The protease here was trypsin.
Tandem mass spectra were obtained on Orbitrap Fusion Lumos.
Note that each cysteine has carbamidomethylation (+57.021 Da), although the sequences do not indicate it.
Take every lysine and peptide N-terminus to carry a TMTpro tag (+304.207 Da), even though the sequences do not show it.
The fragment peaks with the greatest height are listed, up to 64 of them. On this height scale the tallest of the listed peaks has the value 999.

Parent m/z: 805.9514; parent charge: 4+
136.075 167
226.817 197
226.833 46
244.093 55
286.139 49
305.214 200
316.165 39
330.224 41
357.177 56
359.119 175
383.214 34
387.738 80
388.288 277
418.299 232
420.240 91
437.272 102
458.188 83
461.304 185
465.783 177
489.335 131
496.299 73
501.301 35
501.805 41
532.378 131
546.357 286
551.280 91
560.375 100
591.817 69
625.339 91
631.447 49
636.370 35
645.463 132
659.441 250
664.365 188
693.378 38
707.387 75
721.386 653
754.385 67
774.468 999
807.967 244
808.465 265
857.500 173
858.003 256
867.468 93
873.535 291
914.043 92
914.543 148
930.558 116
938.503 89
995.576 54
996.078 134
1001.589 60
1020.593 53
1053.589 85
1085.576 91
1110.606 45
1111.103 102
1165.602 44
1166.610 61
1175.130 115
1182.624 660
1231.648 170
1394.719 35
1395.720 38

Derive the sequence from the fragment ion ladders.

The neutral mass calculated from the precursor m/z 805.9514 and charge 4+ is 3219.776 Da.

y series, read from the C-terminus, starting from water plus a proton (19.018):
y(n) 383.214: +364.196 = an open gap
y(n) 496.299: +113.085 = L/I
y(n) 625.339: +129.040 = E
y(n) 754.385: +129.046 = E
y(n) 867.468: +113.083 = L/I
y(n) 938.503: +71.035 = A
y(n) 1085.576: +147.073 = F
y(n) 1182.624: +97.048 = P
Mass difference, last y ion to MH+: 2038.16 = an open gap

b-ion series, N-terminus onward, starting at 1.007 (a proton):
b1 418.299: +417.292 = L/I with the terminal +304.21
b2 489.335: +71.036 = A
b3 546.357: +57.022 = G
b4 659.441: +113.084 = L/I
b5 774.468: +115.027 = D
b6 873.535: +99.067 = V
b7 930.558: +57.023 = G
b8 1001.589: +71.031 = A
b10 1231.648: +230.059 = tentatively D + D
b11 1394.719: +163.071 = Y

The complement of y 1182.624 lies 644.45 from b 1394.719: an open gap

Together the steps give LAGLDVGA[230.059 Da]Y[644.45 Da]PFALEEL[364.196 Da], with each open stretch written as its mass. Read L as L or I.

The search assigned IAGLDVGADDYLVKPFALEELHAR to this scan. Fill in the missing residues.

The gap of 230.059 is DD, calculated 230.054.
The gap of 644.45 is LVK[+304.2071], calculated 644.455.
The gap of 364.196 is HAR, calculated 364.197.
The peptide's calculated mass is 3219.779 Da.

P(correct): 99%
Fragment assignments:
m/z 136.075: immonium Y
m/z 244.093: internal GAD
m/z 286.139: internal GLD
m/z 305.214: whole tag
m/z 316.165: internal PFA
m/z 357.177: internal AGLD
m/z 359.119: internal GADD
m/z 383.214: y3
m/z 418.299: b1
m/z 489.335: b2
m/z 496.299: y4
m/z 532.378: internal VK
m/z 546.357: b3
m/z 591.817: y10++
m/z 625.339: y5
m/z 631.447: a4
m/z 645.463: internal LVK
m/z 659.441: b4
m/z 754.385: y6
m/z 774.468: b5
m/z 807.967: y11++
m/z 808.465: y11++ iso1
m/z 857.500: y12++
m/z 858.003: y12++ iso1
m/z 867.468: y7
m/z 873.535: b6
m/z 914.043: y13++
m/z 914.543: y13++ iso1
m/z 930.558: b7
m/z 938.503: y8
m/z 995.576: y14++
m/z 1001.589: b8
m/z 1085.576: y9
m/z 1110.606: y16++
m/z 1111.103: y16++ iso1
m/z 1165.602: y10-NH3
m/z 1166.610: y10-NH3 iso1
m/z 1182.624: y10
m/z 1231.648: b10
m/z 1394.719: b11
m/z 1395.720: b11 iso1